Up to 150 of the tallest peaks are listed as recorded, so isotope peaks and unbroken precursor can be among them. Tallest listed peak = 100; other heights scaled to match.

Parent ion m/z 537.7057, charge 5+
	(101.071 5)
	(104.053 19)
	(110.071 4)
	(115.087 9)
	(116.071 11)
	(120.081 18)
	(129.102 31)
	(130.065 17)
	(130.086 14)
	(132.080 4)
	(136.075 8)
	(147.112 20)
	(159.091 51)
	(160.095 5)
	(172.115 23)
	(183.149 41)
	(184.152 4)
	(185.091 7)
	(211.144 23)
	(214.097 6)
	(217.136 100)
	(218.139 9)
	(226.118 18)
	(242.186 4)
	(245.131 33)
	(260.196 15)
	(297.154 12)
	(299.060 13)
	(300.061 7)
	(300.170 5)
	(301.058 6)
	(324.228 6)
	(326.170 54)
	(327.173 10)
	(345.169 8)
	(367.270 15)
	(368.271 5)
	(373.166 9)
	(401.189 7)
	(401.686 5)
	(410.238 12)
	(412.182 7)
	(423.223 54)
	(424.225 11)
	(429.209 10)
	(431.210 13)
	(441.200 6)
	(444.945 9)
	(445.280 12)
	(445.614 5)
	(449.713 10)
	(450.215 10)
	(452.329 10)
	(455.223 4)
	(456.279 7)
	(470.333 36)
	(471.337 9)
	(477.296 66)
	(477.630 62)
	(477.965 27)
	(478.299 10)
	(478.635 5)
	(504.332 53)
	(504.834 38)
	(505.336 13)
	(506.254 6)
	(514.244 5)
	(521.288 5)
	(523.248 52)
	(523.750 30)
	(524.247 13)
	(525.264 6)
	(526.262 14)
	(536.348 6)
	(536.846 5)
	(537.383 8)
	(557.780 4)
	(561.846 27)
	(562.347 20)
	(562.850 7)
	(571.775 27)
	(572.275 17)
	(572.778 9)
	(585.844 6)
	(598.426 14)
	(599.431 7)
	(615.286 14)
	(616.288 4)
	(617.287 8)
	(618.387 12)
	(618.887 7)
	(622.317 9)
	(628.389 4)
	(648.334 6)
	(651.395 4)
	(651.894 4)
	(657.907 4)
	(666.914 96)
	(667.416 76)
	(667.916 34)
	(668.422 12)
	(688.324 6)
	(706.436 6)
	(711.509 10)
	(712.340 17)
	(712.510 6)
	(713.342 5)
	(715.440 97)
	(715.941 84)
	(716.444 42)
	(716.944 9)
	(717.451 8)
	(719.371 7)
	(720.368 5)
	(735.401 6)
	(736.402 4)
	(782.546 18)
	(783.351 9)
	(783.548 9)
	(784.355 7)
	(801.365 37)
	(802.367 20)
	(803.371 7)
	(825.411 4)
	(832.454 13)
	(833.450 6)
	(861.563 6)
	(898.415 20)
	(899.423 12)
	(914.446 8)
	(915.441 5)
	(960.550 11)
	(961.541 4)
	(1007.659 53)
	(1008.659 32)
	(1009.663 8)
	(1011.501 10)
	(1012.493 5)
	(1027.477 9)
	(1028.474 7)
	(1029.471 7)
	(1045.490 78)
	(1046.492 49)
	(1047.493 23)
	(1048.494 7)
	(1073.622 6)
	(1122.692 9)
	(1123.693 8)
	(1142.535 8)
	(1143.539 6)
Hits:
1. MIWWANKDPLPPLDPQAIKPILK, probability 99%
Modified residues: none
Precursor mass error: -0.1 ppm
Matched intensity: 79%
Protein match: Stalled ribosome sensor GCN1 (GCN1, Q92616)
Organism: Homo sapiens
Precursor neutral mass: 2683.492 Da
Residues whose order the peaks leave open: M1-I2, N6-D8, P15-Q16, P20-I21
Ions assigned: 147.112 (y1) | 260.196 (y2) | 470.333 (y4) | 598.426 (y5) | 711.509 (y6) | 782.546 (y7) | 1007.659 (y9) | 504.332 (y9++) | 1122.692 (y10) | 561.846 (y10++) | 618.387 (y11++) | 666.914 (y12++) | 444.945 (y12+++) | 715.440 (y13++) | 477.296 (y13+++) | 245.131 (b2) | 431.210 (b3) | 617.287 (b4) | 688.324 (b5) | 1045.490 (b8) | 523.248 (b8++) | 1142.535 (b9) | 571.775 (b9++) | 129.102 (y1-H2O) | 130.086 (y1-NH3) | 242.186 (y2-H2O) | 657.907 (y12-H2O++) | 706.436 (y13-H2O++) | 1027.477 (b8-H2O) | 514.244 (b8-H2O++) | 217.136 (a2) | 183.149 (int. PL-CO) | 211.144 (int. PL) | 226.118 (int. PQ) | 297.154 (int. PQA) | 300.170 (int. IW) | 324.228 (int. PIL) | 326.170 (int. DPL) | 345.169 (int. WW-CO) | 373.166 (int. WW) | 410.238 (int. PQAI) | 412.182 (int. DPQA) | 423.223 (int. DPLP) | 429.209 (int. ANKD) | 455.223 (int. NKDP) | 622.317 (int. PLDPQA) | 648.334 (int. PPLDPQ) | 101.071 (imm Q) | 104.053 (imm M) | 159.091 (imm W) | 160.095 (imm W isotope) | 184.152 (int. PL-CO isotope) | 218.139 (a2 isotope) | 327.173 (int. DPL isotope) | 424.225 (int. DPLP isotope) | 445.280 (y12+++ isotope) | 445.614 (y12+++ 2nd isotope) | 471.337 (y4 isotope) | 477.630 (y13+++ isotope) | 477.965 (y13+++ 2nd isotope) | 478.299 (y13+++ 3rd isotope) | 504.834 (y9++ isotope) | 505.336 (y9++ 2nd isotope) | 523.750 (b8++ isotope) | 524.247 (b8++ 2nd isotope) | 562.347 (y10++ isotope) | 562.850 (y10++ 2nd isotope) | 572.275 (b9++ isotope) | 572.778 (b9++ 2nd isotope) | 599.431 (y5 isotope) | 618.887 (y11++ isotope) | 667.416 (y12++ isotope) | 667.916 (y12++ 2nd isotope) | 668.422 (y12++ 3rd isotope) | 712.510 (y6 isotope) | 715.941 (y13++ isotope) | 716.444 (y13++ 2nd isotope) | 716.944 (y13++ 3rd isotope) | 783.548 (y7 isotope) | 1008.659 (y9 isotope) | 1009.663 (y9 2nd isotope) | 1028.474 (b8-H2O isotope) | 1029.471 (b8-H2O 2nd isotope) | 1046.492 (b8 isotope) | 1047.493 (b8 2nd isotope) | 1048.494 (b8 3rd isotope) | 1123.693 (y10 isotope) | 1143.539 (b9 isotope)

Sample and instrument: Species: Homo sapiens. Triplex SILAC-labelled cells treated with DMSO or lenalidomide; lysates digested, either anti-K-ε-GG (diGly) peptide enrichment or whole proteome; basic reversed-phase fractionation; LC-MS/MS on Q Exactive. Sample details: extract: whole proteome; method: triplex SILAC (light/medium/heavy), basic reversed-phase fractionation, Q Exactive; silac mix: light lenalidomide 1 uM, medium lenalidomide 10 uM, heavy DMSO; fraction: 10. Digestion enzyme: trypsin. Spectra were acquired by HCD fragmentation.